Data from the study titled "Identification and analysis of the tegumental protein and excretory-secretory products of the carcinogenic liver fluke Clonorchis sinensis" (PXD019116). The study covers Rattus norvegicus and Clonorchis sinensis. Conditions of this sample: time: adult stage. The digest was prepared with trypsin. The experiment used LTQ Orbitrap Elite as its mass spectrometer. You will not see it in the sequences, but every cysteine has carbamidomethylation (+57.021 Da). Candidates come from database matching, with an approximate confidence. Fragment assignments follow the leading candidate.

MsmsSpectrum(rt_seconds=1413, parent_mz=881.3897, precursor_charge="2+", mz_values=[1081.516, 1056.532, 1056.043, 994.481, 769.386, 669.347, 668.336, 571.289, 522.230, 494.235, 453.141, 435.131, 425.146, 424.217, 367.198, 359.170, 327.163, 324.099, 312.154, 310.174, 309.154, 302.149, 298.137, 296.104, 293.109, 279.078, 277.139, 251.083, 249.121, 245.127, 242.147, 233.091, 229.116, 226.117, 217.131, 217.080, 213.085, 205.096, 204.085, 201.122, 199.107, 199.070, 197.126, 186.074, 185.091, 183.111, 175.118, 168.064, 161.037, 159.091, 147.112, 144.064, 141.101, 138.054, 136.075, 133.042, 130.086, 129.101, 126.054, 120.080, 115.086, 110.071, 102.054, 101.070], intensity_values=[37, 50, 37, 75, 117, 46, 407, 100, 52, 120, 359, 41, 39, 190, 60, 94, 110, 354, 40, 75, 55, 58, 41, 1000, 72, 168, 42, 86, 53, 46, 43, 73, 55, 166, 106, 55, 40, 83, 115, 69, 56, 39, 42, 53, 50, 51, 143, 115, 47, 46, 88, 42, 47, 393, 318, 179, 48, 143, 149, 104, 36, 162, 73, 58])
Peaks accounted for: {"147.112": "y1+", "310.174": "y2+", "367.198": "y3+", "424.217": "y4+", "571.289": "y5+", "668.336": "y6+", "769.386": "y7+", "994.481": "y9+", "1081.516": "y10+", "324.099": "b2+", "453.141": "b3+", "129.101": "y1-H2O+", "130.086": "y1-NH3+", "435.131": "b3-H2O+", "133.042": "a1+", "296.104": "a2+", "425.146": "a3+", "185.091": "int SP", "199.070": "int ES-H2O", "199.107": "int TP", "201.122": "int EV-CO", "205.096": "int FG", "217.080": "int ES", "217.131": "int PF-CO", "226.117": "int PQ", "229.116": "int EV", "245.127": "int PF", "293.109": "int YE", "302.149": "int PFG", "309.154": "int PQT-H2O", "327.163": "int PQT", "359.170": "int PFGG", "522.230": "int PFGGY", "101.070": "Q immonium", "102.054": "E immonium", "120.080": "F immonium", "136.075": "Y immonium"}
Assignment: CYEVESPQTPFGGYK
Confidence in the match: secure
Mods: only the fixed ones | Formula: C79H112N18O26S | Calculated mass: 1760.7716 Da | Error: -3.8 ppm | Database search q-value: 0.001 | Precursor neutral mass: 1760.765 Da | Cleavage: one end was not made by the enzyme | Order taken from the database: C1-Y2, V4-E5, P7-Q8